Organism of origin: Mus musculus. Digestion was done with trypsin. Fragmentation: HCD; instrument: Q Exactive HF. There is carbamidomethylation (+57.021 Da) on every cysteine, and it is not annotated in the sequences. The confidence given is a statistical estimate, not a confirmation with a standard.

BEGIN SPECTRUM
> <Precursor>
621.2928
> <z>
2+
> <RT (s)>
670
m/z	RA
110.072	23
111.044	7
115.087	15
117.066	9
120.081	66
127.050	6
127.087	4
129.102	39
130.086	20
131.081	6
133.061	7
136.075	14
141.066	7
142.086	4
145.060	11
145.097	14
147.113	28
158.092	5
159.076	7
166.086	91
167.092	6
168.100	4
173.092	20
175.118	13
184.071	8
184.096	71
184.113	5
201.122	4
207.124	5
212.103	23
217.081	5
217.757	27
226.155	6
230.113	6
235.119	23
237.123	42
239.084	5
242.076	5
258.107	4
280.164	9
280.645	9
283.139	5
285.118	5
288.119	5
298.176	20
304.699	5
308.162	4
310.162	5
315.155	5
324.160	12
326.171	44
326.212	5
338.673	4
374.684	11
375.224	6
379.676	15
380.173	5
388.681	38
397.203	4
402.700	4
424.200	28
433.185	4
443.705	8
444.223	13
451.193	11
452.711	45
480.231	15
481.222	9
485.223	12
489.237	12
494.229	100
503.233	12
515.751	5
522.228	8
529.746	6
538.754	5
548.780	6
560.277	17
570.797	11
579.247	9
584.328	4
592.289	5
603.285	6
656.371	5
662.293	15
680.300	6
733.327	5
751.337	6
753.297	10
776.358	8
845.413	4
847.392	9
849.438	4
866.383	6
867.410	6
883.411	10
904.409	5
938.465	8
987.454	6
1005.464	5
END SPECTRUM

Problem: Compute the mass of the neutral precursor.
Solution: It is 1240.571 Da, since (m/z − 1.00728) × 2 gives that value.

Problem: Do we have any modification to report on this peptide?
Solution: Yes, record succinylation on K2.

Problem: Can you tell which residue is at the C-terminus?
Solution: Phenylalanine (F)

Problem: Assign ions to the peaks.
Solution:
- imm(H), 110.072
- imm(F), 120.081
- internal GT-CO, 131.081
- internal GT-H2O, 141.066
- internal TA-CO, 145.097
- internal GT, 159.076
- y1, 166.086
- internal TA, 173.092
- internal PH-CO, 207.124
- internal AGT-H2O, 212.103
- internal SE, 217.081
- internal AGT, 230.113
- internal PH, 235.119
- y2, 237.123
- internal EAG, 258.107
- internal SEA, 288.119
- a2, 298.176
- b2-H2O, 308.162
- b5-H2O^2, 315.155
- b5^2, 324.160
- b2, 326.171
- b6-H2O^2, 379.676
- b6-NH3^2, 380.173
- b6^2, 388.681
- b7^2, 424.200
- b8-H2O^2, 443.705
- internal PHSE, 451.193
- b8^2, 452.711
- b9-H2O^2, 494.229
- b9^2, 503.233
- internal PHSEA, 522.228
- b10-H2O^2, 529.746
- b10^2, 538.754
- b4, 560.277
- b6, 776.358
- b7, 847.392
- b8, 904.409
- b9-H2O, 987.454
- b9, 1005.464

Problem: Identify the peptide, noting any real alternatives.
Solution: PK(+100.02)PHSEAGTAF
Probability: 90%
Competing matches: none

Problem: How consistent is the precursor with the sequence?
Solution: Theory gives m/z 621.2935; the error is then -1.1 ppm.

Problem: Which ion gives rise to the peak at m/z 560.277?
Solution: The ion b4 accounts for m/z 560.277: the first 4 residues (PKPH), charge 1+.

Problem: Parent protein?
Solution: Pyruvate kinase PKM (Pkm, P52480), residues 2 to 12.

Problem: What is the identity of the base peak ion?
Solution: The peak at m/z 494.229 is the ion b9-H2O^2, which here means the first 9 residues (PKPHSEAGT), charge 2+ after loss of water.